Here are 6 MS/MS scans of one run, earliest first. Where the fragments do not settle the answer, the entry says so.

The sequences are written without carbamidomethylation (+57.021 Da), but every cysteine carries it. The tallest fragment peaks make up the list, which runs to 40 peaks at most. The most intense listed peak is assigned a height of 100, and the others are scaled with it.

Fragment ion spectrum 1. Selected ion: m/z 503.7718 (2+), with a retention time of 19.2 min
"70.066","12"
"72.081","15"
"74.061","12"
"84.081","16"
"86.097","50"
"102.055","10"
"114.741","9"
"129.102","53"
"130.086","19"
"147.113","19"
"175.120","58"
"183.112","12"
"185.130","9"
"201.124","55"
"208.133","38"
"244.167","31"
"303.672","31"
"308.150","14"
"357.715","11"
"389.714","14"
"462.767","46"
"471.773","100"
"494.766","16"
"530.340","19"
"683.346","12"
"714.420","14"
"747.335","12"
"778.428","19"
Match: no peptide assigned

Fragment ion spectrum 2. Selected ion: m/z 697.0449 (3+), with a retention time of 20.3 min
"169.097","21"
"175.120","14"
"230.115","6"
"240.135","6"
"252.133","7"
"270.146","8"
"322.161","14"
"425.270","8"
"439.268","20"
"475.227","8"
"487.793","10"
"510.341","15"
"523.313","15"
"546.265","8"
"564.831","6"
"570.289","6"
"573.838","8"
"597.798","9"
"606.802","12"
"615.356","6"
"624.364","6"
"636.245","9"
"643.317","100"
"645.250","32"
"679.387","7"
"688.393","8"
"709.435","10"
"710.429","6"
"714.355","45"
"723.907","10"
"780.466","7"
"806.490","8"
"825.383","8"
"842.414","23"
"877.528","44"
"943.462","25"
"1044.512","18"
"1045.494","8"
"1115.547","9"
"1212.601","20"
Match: no reliable match

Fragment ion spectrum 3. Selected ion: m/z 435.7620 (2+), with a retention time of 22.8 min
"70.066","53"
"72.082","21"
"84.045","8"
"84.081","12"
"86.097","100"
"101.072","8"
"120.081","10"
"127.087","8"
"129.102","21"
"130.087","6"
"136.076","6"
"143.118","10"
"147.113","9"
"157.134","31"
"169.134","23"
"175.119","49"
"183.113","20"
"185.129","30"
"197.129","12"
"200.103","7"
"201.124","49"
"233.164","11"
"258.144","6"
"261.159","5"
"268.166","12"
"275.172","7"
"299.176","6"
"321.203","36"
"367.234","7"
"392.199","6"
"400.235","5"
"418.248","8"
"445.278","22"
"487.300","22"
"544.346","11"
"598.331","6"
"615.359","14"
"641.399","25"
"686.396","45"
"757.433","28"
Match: IAAQLQAR [probable, 95%]
Interpreted peaks: 86.097 L/I immonium; 175.119 y1; 686.396 y6; 157.134 a2; 185.129 b2; 757.433 y7; 487.300 y4; 615.359 y5; 84.045 Q-NH3 immonium; 101.072 Q immonium; 200.103 internal AQ; 598.331 y5-NH3

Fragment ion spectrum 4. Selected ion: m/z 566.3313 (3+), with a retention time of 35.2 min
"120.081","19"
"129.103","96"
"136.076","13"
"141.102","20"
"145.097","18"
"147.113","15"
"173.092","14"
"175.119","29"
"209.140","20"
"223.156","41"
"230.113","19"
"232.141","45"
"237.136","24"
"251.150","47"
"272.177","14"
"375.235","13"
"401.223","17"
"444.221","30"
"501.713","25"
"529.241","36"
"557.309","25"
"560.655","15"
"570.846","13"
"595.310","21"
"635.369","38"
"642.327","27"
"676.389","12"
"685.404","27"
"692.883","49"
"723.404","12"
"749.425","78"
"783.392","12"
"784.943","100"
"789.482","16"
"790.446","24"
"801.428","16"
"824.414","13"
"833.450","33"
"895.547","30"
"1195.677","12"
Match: KAIDELAAENLVVRR [probable, 90%]
Interpreted peaks: 784.943 y14²⁺; 749.425 y13²⁺; 692.883 y12²⁺; 635.369 y11²⁺; 175.119 y1; 560.655 precursor-NH3³⁺; 570.846 y10²⁺; 723.404 b7-H2O

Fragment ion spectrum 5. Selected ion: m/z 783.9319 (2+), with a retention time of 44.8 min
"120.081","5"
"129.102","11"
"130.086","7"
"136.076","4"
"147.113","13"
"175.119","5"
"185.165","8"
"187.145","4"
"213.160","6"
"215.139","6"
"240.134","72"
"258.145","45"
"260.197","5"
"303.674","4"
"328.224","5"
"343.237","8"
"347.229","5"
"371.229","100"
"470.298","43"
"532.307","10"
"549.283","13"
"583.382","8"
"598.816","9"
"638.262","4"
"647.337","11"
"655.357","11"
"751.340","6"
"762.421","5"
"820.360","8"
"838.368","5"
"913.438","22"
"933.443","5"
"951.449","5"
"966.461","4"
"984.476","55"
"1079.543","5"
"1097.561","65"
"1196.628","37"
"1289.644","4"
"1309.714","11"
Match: unassigned

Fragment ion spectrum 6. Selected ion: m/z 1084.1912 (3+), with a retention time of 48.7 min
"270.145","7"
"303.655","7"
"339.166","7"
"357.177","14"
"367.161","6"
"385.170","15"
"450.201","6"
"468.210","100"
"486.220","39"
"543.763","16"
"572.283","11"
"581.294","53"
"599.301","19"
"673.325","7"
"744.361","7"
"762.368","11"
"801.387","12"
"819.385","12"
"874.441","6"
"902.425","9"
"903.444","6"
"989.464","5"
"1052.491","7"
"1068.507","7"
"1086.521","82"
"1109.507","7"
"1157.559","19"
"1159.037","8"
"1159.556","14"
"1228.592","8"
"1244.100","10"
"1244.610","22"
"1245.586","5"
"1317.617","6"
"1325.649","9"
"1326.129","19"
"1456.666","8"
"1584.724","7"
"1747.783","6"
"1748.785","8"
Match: no reliable match

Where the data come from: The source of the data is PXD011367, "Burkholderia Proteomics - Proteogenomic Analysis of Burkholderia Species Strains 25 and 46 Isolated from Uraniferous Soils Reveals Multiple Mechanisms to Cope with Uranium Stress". The origin of the sample is Burkholderia sp. H5.7(2011). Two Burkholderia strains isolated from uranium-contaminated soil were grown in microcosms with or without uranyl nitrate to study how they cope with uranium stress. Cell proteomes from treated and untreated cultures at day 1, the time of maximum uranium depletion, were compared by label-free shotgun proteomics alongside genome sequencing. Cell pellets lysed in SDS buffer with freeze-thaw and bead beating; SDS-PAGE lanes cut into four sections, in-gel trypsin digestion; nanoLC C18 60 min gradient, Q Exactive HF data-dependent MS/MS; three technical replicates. Protein digestion was performed with trypsin.